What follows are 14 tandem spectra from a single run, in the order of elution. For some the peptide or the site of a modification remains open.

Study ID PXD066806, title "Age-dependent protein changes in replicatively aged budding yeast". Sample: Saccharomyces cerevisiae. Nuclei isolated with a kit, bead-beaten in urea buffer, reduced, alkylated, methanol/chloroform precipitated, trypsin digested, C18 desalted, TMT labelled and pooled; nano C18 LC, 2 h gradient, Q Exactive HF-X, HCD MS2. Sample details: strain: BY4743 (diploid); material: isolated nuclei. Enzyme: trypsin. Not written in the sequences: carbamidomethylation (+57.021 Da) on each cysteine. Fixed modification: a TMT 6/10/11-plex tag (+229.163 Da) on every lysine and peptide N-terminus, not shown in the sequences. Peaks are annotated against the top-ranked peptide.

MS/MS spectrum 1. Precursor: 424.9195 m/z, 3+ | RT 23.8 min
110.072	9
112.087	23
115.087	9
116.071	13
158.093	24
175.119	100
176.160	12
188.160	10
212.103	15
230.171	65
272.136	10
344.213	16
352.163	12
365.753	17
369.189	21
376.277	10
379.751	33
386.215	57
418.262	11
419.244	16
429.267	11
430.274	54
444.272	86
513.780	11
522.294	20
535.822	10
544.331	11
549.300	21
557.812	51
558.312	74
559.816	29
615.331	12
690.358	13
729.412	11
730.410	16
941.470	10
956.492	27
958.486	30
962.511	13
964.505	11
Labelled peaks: 175.119 (y1), 386.215 (y3), 344.213 (b1), 379.751 (b3++), 444.272 (b4++), 158.093 (y1-NH3), 272.136 (y2-NH3), 369.189 (y3-NH3), 419.244 (precursor-NH3+++), 544.331 (internal-GKE), 112.087 (imm(R-NH3)), 230.171 (tag ion)
ID: NGKEPNR (0.95)
Chemical formula: C48[13C]8H95N15[15N]2O16; Order not fixed by the main ion series: G2-K3, P5-N6

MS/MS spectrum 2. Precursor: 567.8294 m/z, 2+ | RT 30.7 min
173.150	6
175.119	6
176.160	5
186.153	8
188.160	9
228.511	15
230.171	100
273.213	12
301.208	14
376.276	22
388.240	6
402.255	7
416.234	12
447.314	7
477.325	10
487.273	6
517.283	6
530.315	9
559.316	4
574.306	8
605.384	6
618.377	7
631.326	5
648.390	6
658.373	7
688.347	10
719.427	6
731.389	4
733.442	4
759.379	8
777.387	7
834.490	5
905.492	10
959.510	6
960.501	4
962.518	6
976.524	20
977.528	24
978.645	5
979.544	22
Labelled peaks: 376.276 (y1), 447.314 (y2), 618.377 (y4), 301.208 (b1), 402.255 (b2), 517.283 (b3), 574.306 (b4), 688.347 (b5), 759.379 (b6), 273.213 (a1), 731.389 (a6), 559.316 (precursor-NH3++), 230.171 (tag ion)
ID: ATDGNAK (0.99)
Chemical formula: C42[13C]8H85N11[15N]2O16; Protein match: Protein phosphatase 2C homolog 2 (PTC2, P39966); Order not fixed by the main ion series: none

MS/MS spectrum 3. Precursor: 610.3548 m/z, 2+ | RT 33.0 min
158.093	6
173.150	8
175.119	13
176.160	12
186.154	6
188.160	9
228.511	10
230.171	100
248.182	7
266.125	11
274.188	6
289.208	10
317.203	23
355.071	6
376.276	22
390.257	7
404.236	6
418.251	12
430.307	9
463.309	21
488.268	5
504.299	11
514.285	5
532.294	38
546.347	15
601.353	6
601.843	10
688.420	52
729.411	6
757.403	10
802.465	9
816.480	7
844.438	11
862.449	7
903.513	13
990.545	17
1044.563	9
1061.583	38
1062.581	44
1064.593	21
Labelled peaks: 376.276 (y1), 463.309 (y2), 688.420 (y4), 802.465 (y5), 903.513 (y6), 317.203 (b1), 418.251 (b2), 532.294 (b3), 757.403 (b5), 844.438 (b6), 514.285 (b3-H2O), 289.208 (a1), 390.257 (a2), 504.299 (a3), 729.411 (a5), 601.353 (precursor-H2O++), 601.843 (precursor-NH3++), 230.171 (tag ion)
ID: STNPQSK (0.95)
Chemical formula: C46[13C]8H92N12[15N]2O17; Protein match: Exportin-1 (CRM1, P30822); Order not fixed by the main ion series: P4-Q5

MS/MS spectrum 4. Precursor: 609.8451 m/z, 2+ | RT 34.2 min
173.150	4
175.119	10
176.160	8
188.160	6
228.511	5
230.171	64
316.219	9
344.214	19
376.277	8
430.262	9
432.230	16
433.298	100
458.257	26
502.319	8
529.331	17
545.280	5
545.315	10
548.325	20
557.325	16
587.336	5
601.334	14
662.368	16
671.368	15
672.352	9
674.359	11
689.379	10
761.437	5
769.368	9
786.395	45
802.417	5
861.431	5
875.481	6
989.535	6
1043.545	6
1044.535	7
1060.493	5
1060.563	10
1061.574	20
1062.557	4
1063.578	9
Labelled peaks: 376.277 (y1), 433.298 (y2), 548.325 (y3), 662.368 (y4), 761.437 (y5), 875.481 (y6), 344.214 (b1), 458.257 (b2), 557.325 (b3), 671.368 (b4), 786.395 (b5), 769.368 (b5-NH3), 316.219 (a1), 430.262 (a2), 529.331 (a3), 601.334 (precursor-NH3++), 230.171 (tag ion)
ID: NNVNN(deam)GK (0.99)
Chemical formula: C45[13C]8H89N13[15N]2O17; Protein match: Aminopeptidase Y (APE3, P37302); Order not fixed by the main ion series: none

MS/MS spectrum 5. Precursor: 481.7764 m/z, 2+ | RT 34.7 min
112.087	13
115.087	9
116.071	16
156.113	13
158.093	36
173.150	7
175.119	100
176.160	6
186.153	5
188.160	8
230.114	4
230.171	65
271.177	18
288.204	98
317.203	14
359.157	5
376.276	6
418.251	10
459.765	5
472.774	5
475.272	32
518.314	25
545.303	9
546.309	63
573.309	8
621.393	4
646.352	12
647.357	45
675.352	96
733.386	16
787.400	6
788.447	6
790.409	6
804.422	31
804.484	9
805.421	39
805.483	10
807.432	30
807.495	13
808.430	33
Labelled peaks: 175.119 (y1), 288.204 (y2), 545.303 (y5), 646.352 (y6), 317.203 (b1), 418.251 (b2), 475.272 (b3), 546.309 (b4), 675.352 (b5), 158.093 (y1-NH3), 271.177 (y2-NH3), 518.314 (a4), 647.357 (a5), 472.774 (precursor-H2O++), 230.114 (internal-TGA), 359.157 (internal-TGAE), 112.087 (imm(R-NH3)), 230.171 (tag ion)
ID: STGAELR (0.99)
Chemical formula: C37[13C]4H72N11[15N]O14; Protein match: 26S proteasome regulatory subunit 7 homolog (RPT1, P33299); Order not fixed by the main ion series: none

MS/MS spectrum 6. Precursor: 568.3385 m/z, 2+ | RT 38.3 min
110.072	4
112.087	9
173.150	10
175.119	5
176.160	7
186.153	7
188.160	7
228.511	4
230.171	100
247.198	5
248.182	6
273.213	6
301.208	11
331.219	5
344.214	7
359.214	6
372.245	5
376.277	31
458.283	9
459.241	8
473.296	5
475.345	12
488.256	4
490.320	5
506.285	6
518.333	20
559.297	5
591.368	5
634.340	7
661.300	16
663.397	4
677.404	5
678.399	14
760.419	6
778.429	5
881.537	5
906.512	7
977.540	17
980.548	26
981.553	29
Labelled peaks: no assignments
ID: none found

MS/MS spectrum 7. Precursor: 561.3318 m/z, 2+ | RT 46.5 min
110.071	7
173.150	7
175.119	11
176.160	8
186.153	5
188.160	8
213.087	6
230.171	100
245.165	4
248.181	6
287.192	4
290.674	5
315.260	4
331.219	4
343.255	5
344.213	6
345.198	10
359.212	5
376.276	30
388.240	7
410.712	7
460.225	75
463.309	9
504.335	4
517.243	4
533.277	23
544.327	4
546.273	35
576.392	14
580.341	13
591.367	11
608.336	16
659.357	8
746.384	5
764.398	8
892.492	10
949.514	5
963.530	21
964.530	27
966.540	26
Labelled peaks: 376.276 (y1), 463.309 (y2), 576.392 (y3), 287.192 (b1), 344.213 (b2), 546.273 (b4), 659.357 (b5), 746.384 (b6), 230.171 (tag ion)
ID: GGSDLSK (0.98)
Chemical formula: C42[13C]8H86N10[15N]2O16; Protein match: Phosphomannomutase (SEC53, P07283); Order not fixed by the main ion series: S3-D4

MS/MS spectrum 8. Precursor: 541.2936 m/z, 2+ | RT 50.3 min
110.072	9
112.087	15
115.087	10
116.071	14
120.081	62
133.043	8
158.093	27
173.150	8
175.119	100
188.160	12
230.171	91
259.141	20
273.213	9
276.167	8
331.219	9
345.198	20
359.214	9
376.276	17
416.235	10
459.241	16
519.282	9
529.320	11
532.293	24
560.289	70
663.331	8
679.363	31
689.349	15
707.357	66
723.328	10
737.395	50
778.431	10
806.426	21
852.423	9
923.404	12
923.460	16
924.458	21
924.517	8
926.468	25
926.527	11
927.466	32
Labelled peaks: 175.119 (y1), 276.167 (y2), 737.395 (y6), 345.198 (b1), 459.241 (b2), 560.289 (b3), 707.357 (b4), 806.426 (b5), 158.093 (y1-NH3), 259.141 (y2-NH3), 689.349 (b4-H2O), 679.363 (a4), 778.431 (a5), 532.293 (precursor-H2O++), 112.087 (imm(R-NH3)), 120.081 (imm(F)), 230.171 (tag ion)
ID: DNTFVTR (0.99)
Chemical formula: C44[13C]4H77N12[15N]O15; Protein match: Small ribosomal subunit protein eS4B (RPS4B, P0CX36); Order not fixed by the main ion series: none

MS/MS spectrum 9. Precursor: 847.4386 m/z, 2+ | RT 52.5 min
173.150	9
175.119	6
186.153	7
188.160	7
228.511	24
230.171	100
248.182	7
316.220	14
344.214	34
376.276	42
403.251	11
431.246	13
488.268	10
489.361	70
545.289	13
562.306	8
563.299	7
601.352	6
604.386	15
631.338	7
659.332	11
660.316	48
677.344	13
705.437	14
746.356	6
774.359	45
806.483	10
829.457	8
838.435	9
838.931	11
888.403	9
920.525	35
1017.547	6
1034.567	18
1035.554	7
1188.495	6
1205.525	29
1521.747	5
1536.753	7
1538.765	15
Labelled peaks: 376.276 (y1), 489.361 (y2), 604.386 (y3), 705.437 (y4), 806.483 (y5), 920.525 (y6), 1035.554 (y7), 344.214 (b1), 431.246 (b2), 488.268 (b3), 545.289 (b4), 659.332 (b5), 774.359 (b6), 888.403 (b7), 1205.525 (b10), 1017.547 (y7-H2O), 1188.495 (b10-NH3), 316.220 (a1), 403.251 (a2), 631.338 (a5), 838.435 (precursor-H2O++), 838.931 (precursor-NH3++), 230.171 (tag ion)
ID: NSGGNN(deam)NTTDLK (0.65); alternatively NSGGN(deam)NNTTDLK (0.30)
Protein match: Glucose-signaling factor 2 (GSF2, Q04697)

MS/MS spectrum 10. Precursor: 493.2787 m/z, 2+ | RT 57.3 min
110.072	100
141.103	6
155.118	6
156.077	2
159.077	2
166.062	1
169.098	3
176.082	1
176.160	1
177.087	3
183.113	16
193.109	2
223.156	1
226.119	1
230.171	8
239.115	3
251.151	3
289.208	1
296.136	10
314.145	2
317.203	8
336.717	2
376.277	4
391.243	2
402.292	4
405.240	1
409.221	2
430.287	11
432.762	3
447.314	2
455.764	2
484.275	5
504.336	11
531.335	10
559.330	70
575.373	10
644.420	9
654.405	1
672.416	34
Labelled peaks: 177.087 (y2), 314.145 (y3), 317.203 (b1), 430.287 (b2), 559.330 (b3), 672.416 (b4), 405.240 (b5++), 455.764 (b6++), 159.077 (y2-H2O), 296.136 (y3-H2O), 409.221 (y4-H2O), 654.405 (b4-H2O), 289.208 (a1), 402.292 (a2), 531.335 (a3), 644.420 (a4), 484.275 (precursor-H2O++), 223.156 (internal-LH-CO), 239.115 (internal-HT), 251.151 (internal-LH), 110.072 (imm(H)), 230.171 (tag ion)
ID: SIELHTG (0.98)
Chemical formula: C40[13C]4H73N10[15N]O14; Order not fixed by the main ion series: none

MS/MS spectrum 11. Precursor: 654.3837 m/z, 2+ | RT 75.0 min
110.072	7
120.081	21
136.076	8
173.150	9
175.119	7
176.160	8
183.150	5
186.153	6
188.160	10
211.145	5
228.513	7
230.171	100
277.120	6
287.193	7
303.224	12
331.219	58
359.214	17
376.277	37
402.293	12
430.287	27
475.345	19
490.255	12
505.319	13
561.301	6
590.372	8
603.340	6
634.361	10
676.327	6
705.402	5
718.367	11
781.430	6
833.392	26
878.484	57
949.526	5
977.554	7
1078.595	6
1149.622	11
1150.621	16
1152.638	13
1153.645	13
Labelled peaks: 376.277 (y1), 505.319 (y2), 634.361 (y3), 781.430 (y4), 878.484 (y5), 977.554 (y6), 331.219 (b1), 430.287 (b2), 303.224 (a1), 402.293 (a2), 277.120 (internal-FE), 120.081 (imm(F)), 230.171 (tag ion)
ID: TVPFEEK (0.99)
Chemical formula: C55[13C]8H100N10[15N]2O17; Protein match: Ribose-phosphate pyrophosphokinase 3 (PRS3, P38689); Order not fixed by the main ion series: none

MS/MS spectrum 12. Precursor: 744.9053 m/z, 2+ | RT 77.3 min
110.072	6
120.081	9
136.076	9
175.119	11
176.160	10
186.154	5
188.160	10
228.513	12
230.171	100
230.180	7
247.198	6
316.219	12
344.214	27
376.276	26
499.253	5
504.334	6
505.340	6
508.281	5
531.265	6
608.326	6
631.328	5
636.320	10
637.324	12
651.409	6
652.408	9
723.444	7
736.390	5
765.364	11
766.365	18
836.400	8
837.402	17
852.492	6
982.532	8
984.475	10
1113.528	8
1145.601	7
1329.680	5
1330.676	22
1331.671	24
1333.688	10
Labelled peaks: 376.276 (y1), 504.334 (y2), 651.409 (y3), 344.214 (b1), 636.320 (b3), 765.364 (b4), 836.400 (b5), 316.219 (a1), 608.326 (a3), 120.081 (imm(F)), 136.076 (imm(Y)), 230.171 (tag ion), 505.340 (y2 iso1), 637.324 (b3 iso1), 652.408 (y3 iso1), 766.365 (b4 iso1), 837.402 (b5 iso1)
ID: NYEEAFQK as its M+2 isotope (0.99)
Chemical formula: C62[13C]8H105N13[15N]2O20; Protein match: Carbamoyl phosphate synthase arginine-specific large chain (CPA2, P03965); Order not fixed by the main ion series: Y2-E3

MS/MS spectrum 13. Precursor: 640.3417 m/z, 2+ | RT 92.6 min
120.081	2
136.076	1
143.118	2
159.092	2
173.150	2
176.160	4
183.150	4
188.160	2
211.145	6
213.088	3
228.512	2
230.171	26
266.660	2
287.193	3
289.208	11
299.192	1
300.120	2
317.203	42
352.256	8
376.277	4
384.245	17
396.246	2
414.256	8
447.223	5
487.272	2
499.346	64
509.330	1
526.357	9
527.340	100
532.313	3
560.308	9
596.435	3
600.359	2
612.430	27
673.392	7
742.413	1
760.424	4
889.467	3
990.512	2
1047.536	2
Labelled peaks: 287.193 (b1), 447.223 (b2), 560.308 (b3), 673.392 (b4), 760.424 (b5), 889.467 (b6), 990.512 (b7), 1047.536 (b8), 742.413 (b5-H2O), 532.313 (a3), 230.171 (tag ion)
ID: GCIISETGIT (0.90)
Chemical formula: C51[13C]4H95N12[15N]O19S; Order not fixed by the main ion series: I9-T10

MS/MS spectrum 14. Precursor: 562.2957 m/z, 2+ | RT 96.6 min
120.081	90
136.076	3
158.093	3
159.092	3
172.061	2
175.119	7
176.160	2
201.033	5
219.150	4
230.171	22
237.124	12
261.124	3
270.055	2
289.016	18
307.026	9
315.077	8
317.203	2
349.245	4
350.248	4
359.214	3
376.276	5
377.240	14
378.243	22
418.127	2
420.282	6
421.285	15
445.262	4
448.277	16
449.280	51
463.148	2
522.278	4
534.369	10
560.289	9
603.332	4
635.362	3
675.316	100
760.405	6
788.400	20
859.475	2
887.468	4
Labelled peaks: 237.124 (y2), 449.280 (y4), 317.203 (b1), 445.262 (b3), 560.289 (b4), 675.316 (b5), 788.400 (b6), 887.468 (b7), 760.405 (a6), 859.475 (a7), 120.081 (imm(F)), 230.171 (tag ion)
ID: SGADDIVFA (0.98)
Chemical formula: C47[13C]4H79N10[15N]O17; Protein match: Uncharacterized protein YMR315W (YMR315W, Q04869); Order not fixed by the main ion series: G2-A3, F8-A9